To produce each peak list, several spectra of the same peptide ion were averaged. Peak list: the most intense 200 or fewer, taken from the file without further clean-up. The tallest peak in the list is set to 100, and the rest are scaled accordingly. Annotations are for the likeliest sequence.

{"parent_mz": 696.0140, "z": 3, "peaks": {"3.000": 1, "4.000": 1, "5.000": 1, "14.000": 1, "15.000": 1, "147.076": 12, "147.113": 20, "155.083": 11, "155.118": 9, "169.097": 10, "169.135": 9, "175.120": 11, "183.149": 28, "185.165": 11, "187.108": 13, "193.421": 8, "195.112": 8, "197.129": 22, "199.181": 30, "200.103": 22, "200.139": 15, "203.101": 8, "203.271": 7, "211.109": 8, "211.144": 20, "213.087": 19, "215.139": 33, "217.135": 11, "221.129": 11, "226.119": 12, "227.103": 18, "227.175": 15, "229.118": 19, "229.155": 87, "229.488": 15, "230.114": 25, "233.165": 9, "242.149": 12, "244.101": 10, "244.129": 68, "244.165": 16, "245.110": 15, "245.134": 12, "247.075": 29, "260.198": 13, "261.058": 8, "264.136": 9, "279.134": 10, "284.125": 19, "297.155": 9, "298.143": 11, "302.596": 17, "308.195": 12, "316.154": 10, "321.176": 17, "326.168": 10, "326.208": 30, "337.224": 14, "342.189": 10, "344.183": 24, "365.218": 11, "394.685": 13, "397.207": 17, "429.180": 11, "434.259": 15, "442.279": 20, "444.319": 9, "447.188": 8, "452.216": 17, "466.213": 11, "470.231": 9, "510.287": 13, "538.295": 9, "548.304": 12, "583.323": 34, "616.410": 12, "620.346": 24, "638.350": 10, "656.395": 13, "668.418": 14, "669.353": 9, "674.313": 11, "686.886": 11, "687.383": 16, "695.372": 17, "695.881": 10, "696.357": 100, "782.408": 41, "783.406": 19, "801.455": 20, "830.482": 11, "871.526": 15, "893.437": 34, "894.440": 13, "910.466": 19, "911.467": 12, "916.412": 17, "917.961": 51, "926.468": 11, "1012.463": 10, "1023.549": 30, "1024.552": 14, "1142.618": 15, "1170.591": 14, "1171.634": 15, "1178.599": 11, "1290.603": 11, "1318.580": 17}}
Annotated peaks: 147.11 = y(1), 321.18 = y(3), 434.26 = y(4), 548.30 = y(5), 782.41 = y(7), 910.47 = y(8), 1023.55 = y(9), 1170.59 = y(10), 247.08 = b(2), 447.19 = b(4), 674.31 = b(6), 916.41 = b(8), 893.44 = y(8)-NH3, 429.18 = b(4)-H2O, 783.41 = y(7) M+1, 894.44 = y(8)-NH3 M+1, 911.47 = y(8) M+1, 1024.55 = y(9) M+1
Candidate peptides:
1. MDISLNNQFLQSFNLSSK (99%)
Formula: C91H144N24O30S
Theoretical neutral mass: 2085.0201 Da
Intensity explained: 19%
Bonds covered: 11 of 17
Protein: Cyclic di-GMP-binding protein (bcsB, P37652)
Protein's organism: Escherichia coli
Order not fixed by the main ion series: M1-D2, I3-S4, L5-N6, N7-Q8, S12-F13

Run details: This one is from Escherichia coli. Fragmentation type: HCD.